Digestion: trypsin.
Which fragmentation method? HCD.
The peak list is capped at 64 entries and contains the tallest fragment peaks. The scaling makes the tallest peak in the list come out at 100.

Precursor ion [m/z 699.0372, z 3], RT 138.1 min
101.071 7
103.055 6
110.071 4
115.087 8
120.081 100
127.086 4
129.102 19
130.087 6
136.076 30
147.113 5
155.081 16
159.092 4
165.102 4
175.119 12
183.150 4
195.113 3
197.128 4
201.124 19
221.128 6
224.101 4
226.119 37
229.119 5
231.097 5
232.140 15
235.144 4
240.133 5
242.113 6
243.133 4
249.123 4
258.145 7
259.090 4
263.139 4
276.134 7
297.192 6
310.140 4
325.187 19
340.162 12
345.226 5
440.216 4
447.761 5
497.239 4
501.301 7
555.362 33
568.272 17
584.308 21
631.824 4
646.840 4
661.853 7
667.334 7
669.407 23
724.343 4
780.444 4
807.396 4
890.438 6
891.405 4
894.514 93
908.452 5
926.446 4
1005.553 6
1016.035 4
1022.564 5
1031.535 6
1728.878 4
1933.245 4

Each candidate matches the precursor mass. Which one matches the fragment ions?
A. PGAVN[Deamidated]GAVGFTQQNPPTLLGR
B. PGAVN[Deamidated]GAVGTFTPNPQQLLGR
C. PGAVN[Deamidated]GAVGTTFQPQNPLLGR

PGAVN[Deamidated]GAVGTTFQPQNPLLGR, listed as C.

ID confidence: 99%
Matched peaks: [(120.08, "imm. F"), (894.51, "y8"), (226.12, "b3"), (555.36, "y5"), (669.41, "y6"), (325.19, "b4"), (568.27, "b7"), (155.08, "b2"), (232.14, "y2"), (340.16, "int. PQN"), (175.12, "y1"), (101.07, "imm. Q"), (258.15, "int. VGT"), (276.13, "int. FQ"), (667.33, "b8"), (221.13, "int. TF-28"), (297.19, "a4"), (1005.55, "y9-17"), (345.23, "y3"), (1022.56, "y9"), (908.45, "b11-18"), (240.13, "int. VGT-18"), (447.76, "y8^2"), (926.45, "b11"), (440.22, "b5"), (127.09, "a2"), (780.44, "y7-17"), (497.24, "b6"), (807.40, "b10-18"), (249.12, "int. TF")]